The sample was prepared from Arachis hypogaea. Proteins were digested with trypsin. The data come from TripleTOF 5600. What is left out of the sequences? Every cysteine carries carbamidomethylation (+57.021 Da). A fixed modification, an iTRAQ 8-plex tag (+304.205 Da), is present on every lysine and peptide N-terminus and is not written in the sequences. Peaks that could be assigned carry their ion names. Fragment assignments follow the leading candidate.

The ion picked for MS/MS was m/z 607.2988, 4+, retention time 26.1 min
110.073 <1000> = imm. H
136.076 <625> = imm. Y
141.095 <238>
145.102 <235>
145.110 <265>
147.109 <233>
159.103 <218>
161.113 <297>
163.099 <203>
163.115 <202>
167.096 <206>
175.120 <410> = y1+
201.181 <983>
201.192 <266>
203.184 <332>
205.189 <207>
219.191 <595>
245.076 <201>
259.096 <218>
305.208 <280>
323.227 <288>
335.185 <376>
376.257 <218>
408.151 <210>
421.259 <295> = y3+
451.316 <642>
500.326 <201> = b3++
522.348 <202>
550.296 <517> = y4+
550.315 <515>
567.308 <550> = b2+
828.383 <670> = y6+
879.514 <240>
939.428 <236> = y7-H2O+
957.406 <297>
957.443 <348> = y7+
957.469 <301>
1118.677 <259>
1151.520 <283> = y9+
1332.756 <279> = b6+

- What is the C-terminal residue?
  Arginine (R).

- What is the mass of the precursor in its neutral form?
  It is 2425.166 Da, since (m/z − 1.00728) × 4 gives that value.

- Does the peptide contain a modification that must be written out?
  No, none.

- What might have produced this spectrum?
  FDKFEGHEYDEFVR (0.99)

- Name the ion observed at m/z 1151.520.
  Peak at m/z 1151.520, assigned y9+: the last 9 residues (GHEYDEFVR), charge 1+.

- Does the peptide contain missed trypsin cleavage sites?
  It contains 1, located after K3.